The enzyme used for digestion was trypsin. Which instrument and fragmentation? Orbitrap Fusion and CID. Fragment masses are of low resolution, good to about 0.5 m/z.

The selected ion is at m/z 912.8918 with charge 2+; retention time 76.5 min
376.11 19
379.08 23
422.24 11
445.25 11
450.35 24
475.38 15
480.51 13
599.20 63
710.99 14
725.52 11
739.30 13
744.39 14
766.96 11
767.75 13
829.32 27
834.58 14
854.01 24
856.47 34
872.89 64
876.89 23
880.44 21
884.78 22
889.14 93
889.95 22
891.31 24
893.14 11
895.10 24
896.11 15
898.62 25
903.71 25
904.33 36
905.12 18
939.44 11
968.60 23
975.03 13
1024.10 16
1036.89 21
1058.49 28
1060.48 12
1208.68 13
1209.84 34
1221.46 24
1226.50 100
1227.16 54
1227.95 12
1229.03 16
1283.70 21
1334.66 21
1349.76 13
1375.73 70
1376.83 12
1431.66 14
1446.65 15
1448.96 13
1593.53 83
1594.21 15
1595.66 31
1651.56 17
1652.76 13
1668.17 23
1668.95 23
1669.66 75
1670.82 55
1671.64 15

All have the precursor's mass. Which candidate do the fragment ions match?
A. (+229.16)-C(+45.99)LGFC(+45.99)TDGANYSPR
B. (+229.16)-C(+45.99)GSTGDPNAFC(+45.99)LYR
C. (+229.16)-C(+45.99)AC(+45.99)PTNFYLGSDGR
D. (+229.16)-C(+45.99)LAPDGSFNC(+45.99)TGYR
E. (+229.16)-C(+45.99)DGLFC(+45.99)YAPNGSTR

The answer is C.

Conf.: 99%
Ion assignments: b1 (379.08); a2 (422.24); b2 (450.35); b3 (599.20); b6-H2O (893.14); parent-H2O^2+ (903.71); b7 (1058.49); b8 (1221.46); y11 (1226.50); b9 (1334.66); y12 (1375.73); y12 isotope (1376.83); y13 (1446.65); b12 (1593.53)